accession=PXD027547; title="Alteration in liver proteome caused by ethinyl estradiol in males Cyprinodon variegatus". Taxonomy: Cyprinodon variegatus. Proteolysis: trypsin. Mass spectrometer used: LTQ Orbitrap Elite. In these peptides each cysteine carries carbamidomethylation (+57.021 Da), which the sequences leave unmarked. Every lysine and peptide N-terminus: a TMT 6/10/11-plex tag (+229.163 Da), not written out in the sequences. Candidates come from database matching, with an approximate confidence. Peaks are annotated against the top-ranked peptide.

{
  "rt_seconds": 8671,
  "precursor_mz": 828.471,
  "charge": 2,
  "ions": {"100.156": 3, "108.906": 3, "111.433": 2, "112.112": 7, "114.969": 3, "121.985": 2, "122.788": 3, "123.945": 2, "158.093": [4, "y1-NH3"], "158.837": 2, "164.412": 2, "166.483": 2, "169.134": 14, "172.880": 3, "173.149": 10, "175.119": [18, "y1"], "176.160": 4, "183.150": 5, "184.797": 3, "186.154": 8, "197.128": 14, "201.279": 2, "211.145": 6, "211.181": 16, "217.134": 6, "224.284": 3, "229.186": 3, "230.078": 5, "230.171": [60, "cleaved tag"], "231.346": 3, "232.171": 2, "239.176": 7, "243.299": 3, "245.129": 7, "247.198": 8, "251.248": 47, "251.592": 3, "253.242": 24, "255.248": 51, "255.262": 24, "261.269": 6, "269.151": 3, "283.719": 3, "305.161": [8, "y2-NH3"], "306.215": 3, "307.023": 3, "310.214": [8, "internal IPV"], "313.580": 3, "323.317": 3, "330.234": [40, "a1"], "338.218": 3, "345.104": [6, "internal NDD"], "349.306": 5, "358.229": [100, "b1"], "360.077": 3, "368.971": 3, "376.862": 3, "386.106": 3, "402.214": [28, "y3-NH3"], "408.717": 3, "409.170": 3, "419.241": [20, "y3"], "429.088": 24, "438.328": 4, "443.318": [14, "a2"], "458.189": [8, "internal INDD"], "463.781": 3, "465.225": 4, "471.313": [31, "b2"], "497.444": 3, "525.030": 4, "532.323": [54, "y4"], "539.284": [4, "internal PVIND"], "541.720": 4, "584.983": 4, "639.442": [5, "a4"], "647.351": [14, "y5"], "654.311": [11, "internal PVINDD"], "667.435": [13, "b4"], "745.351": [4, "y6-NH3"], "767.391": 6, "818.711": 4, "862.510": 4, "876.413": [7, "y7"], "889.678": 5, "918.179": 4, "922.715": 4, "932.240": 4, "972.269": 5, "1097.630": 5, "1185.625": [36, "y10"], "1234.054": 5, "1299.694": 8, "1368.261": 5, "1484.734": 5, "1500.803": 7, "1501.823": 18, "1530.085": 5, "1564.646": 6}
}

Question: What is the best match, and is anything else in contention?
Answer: QIPVINDDLPFR
Certainty: firm, 99%

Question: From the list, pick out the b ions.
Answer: b1, b2 and b4.

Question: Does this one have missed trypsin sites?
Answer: None.